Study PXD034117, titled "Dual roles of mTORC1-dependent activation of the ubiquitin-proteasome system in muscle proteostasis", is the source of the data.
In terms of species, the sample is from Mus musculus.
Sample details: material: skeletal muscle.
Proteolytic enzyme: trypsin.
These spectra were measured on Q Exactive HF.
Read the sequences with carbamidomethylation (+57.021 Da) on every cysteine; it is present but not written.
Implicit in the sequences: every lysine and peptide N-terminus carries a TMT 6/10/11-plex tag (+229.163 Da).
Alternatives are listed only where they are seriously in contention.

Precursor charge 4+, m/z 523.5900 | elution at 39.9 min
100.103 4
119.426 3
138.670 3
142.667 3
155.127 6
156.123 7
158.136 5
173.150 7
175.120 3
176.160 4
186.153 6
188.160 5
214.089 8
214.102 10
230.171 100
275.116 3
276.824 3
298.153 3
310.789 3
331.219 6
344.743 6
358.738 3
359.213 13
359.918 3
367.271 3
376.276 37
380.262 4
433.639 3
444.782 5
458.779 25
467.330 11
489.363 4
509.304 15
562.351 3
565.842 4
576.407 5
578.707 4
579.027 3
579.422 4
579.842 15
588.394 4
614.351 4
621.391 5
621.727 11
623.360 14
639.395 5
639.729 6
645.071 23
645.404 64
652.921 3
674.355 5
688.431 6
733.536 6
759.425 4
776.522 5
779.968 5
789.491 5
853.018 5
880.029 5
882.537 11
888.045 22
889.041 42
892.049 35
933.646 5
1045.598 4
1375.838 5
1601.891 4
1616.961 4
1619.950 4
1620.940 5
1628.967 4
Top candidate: EKAEELSLKK, almost certain
Modified residues: only the fixed ones
Molecular formula: C83[13C]16H171N17[15N]4O26
Species: Mus musculus
Order not shown by the fragments: none
Assigned peaks:
230.171 → tag ion
376.276 → y1
458.779 → b4^2
579.842 → b6^2
623.360 → b7^2
359.213 → b1
467.330 → y4^2
733.536 → y2
331.219 → a1
688.431 → y8^2
933.646 → y4
614.351 → b7-H2O^2
588.394 → y6^2
1045.598 → b5
358.738 → b2^2
652.921 → y7^2
367.271 → y2^2